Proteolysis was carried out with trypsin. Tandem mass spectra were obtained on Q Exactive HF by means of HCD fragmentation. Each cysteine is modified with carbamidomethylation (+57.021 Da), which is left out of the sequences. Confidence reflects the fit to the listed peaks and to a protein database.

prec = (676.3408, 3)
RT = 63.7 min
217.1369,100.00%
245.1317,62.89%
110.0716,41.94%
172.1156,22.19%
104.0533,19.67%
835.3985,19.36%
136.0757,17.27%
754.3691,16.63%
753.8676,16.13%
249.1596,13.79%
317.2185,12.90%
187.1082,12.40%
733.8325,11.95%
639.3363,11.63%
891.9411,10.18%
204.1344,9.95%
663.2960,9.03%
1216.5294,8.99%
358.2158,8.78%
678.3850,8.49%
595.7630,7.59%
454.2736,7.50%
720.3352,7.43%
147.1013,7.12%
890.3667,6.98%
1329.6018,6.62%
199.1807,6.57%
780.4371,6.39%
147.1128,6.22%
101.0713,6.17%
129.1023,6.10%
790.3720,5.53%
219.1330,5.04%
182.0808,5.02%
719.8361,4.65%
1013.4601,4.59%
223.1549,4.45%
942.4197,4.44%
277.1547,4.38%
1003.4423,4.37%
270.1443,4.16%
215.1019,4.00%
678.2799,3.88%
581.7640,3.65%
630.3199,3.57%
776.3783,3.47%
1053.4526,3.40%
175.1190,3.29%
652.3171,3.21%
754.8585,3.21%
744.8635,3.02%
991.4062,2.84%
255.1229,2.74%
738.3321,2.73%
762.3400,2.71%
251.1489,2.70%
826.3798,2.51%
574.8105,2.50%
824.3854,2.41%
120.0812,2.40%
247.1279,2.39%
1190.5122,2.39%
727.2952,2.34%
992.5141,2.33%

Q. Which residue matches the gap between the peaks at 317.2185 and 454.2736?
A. The step is 137.0551; histidine (H) has residue mass 137.0589 and matches it.

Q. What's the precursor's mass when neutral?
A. Neutral mass: 2026.001 Da; formula: (m/z − 1.00728) × 3.

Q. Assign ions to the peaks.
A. 217.14 = a2, 245.13 = b2, 110.07 = immonium H, 104.05 = immonium M, 835.40 = y15++, 136.08 = immonium Y, 754.37 = y14++ isotope, 753.87 = y14++, 249.16 = int IY-CO, 317.22 = y3, 187.11 = y2-NH3, 639.34 = y11++, 891.94 = y16++, 204.13 = y2, 358.22 = b3, 454.27 = y4, 780.44 = y7, 147.11 = y1, 101.07 = immonium Q, 129.10 = y1-H2O, 223.15 = int HI-CO, 277.15 = int IY, 744.86 = y14-H2O++, 251.15 = int HI, 574.81 = y10++, 992.51 = y9

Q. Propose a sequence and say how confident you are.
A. MLIYGGDERPDTPQHIGK
Certainty: high, 99%

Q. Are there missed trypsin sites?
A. Count: 0.

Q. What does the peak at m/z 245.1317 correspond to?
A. m/z 245.1317: b2, the first 2 residues (ML), charge 1+.

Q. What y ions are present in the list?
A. y1, y2, y3, y4, y7, y9, y10, y11, y14, y15 and y16.

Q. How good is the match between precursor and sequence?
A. Calculation gives m/z 676.3387, hence an error of +3.1 ppm.